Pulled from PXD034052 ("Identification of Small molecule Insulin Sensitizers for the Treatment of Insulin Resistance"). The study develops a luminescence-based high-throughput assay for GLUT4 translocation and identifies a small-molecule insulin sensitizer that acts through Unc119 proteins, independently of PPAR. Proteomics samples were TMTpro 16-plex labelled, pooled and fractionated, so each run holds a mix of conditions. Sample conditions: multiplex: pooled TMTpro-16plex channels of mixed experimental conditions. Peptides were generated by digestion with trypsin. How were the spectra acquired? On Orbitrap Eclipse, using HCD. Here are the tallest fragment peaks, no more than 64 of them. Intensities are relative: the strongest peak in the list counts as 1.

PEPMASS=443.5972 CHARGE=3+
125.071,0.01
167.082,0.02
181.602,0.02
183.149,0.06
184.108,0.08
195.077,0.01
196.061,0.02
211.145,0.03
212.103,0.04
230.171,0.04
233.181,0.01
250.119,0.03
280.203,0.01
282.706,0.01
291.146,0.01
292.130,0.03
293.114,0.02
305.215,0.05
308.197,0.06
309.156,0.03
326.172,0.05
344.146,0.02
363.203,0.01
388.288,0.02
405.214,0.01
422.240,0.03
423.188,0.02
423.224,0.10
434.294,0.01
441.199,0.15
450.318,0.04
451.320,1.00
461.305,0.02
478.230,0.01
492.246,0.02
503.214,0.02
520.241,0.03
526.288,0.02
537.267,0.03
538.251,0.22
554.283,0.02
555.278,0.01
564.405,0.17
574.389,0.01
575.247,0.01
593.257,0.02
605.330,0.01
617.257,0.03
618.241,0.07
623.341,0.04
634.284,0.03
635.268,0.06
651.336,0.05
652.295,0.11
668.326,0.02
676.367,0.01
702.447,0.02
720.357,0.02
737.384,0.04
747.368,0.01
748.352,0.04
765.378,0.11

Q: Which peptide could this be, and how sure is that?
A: NPPIDDLIK[TMTpro] (0.99)

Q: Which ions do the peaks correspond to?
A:
183.149  int(PI-CO)
184.108  a2
195.077  b2-NH3
211.145  int(PI)
212.103  b2
282.706  y2++
291.146  b3-H2O
292.130  b3-NH3
305.215  whole tag
308.197  int(PPI)
309.156  b3
326.172  int(PID)
344.146  int(IDD)
405.214  b4-NH3
422.240  b4
423.224  int(PPID)
434.294  y1-NH3
441.199  int(PIDD)
451.320  y1
520.241  b5-NH3
537.267  b5
538.251  int(PPIDD)
554.283  int(PIDDL)
564.405  y2
634.284  b6-H2O
635.268  b6-NH3
651.336  int(PPIDDL)
652.295  b6
737.384  a7
747.368  b7-H2O
748.352  b7-NH3
765.378  b7